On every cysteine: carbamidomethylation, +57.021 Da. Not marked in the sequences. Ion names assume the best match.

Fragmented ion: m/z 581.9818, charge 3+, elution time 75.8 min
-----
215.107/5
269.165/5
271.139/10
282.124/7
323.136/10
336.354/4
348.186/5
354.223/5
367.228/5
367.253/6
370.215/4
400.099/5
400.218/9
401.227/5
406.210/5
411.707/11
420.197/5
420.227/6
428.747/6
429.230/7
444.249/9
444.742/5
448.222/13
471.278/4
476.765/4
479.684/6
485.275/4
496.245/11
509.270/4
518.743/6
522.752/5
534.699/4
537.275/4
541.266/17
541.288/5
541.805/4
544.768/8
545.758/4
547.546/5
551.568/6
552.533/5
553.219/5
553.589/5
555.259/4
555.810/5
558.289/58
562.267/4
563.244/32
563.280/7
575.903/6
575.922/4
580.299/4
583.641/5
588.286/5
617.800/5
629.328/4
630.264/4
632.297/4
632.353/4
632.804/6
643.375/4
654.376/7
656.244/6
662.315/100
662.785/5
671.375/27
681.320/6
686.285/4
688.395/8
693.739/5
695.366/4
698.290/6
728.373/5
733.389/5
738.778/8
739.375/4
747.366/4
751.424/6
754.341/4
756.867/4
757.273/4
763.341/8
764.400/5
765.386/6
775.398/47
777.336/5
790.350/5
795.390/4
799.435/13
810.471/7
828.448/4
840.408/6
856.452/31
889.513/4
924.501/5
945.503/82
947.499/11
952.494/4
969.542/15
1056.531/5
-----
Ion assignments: y3 +WDK 448.222, y4 +D 563.244, y4(2+) 282.124, y5 +V 662.315, y6 +I 775.398, y7(2+) +L 444.742, y8 +G 945.503, y9(2+) +Q 537.275, b4 444.249, b5 +N 558.289, b6 +L 671.375, b7 +Q 799.435, b7(2+) 400.218, b8 +G 856.452, b9 +L 969.542, b9(2+) 485.275, b10(2+) +I 541.805, y9-17 1056.531, b5-17 541.266, b5-17(2+) 271.139, b9-17 952.494, b9-17(2+) 476.765, b13-17(2+) 733.389, a6 643.375
What it could be:
1) KDSINLQGLIVDWDK | 99%
Molecular formula: C78H126N20O25
Precursor error: +1.9 ppm
Share of listed intensity explained: 55%
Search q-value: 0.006

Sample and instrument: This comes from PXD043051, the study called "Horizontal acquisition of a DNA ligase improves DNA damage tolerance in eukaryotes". Derived from Adineta vaga. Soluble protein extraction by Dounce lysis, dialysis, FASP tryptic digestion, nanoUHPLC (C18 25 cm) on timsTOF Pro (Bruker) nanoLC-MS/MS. The sample: material: whole animal soluble protein extract. Digest: trypsin. For these measurements the instrument was timsTOF Pro.